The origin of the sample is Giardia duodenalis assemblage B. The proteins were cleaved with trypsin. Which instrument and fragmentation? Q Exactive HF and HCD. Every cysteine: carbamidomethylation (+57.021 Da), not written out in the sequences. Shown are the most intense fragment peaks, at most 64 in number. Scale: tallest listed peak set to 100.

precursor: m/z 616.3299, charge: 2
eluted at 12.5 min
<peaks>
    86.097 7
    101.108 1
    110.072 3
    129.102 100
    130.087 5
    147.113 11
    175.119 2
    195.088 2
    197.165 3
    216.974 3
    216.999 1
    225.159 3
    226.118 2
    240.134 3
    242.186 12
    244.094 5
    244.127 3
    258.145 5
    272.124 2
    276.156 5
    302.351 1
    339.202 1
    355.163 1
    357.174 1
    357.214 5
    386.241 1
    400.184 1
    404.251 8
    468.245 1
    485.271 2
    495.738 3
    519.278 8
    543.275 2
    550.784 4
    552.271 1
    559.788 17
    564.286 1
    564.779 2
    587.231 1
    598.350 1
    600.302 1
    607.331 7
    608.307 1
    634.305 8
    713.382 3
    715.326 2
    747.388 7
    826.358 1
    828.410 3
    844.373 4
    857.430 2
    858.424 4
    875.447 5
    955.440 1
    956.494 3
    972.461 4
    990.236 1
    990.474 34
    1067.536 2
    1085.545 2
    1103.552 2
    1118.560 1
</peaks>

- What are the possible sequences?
  LKDQLDDKEK - very strong

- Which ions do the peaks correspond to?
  [(129.10, "y1-18"), (990.47, "y8"), (559.79, "y9^2"), (242.19, "b2"), (147.11, "y1"), (404.25, "y3"), (634.31, "y5"), (519.28, "y4"), (86.10, "imm. L/I"), (747.39, "y6"), (607.33, "prec-18^2"), (276.16, "y2"), (130.09, "y1-17"), (357.21, "b3"), (875.45, "y7"), (244.09, "int(DQ)"), (258.15, "y2-18"), (858.42, "y7-17"), (972.46, "y8-18"), (550.78, "y9-18^2"), (244.13, "int(KD)"), (495.74, "y8^2"), (225.16, "b2-17"), (828.41, "b7"), (713.38, "b6"), (1085.55, "b9"), (1067.54, "b9-18"), (485.27, "b4"), (543.28, "b9^2"), (857.43, "y7-18"), (386.24, "y3-18"), (468.25, "b4-17"), (339.20, "b3-18"), (1118.56, "y9"), (101.11, "imm. K"), (598.35, "b5")]

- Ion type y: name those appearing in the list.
  y1, y2, y3, y4, y5, y6, y7, y8 and y9.

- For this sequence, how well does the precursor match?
  The error is -0.3 ppm relative to the theoretical m/z of 616.3301.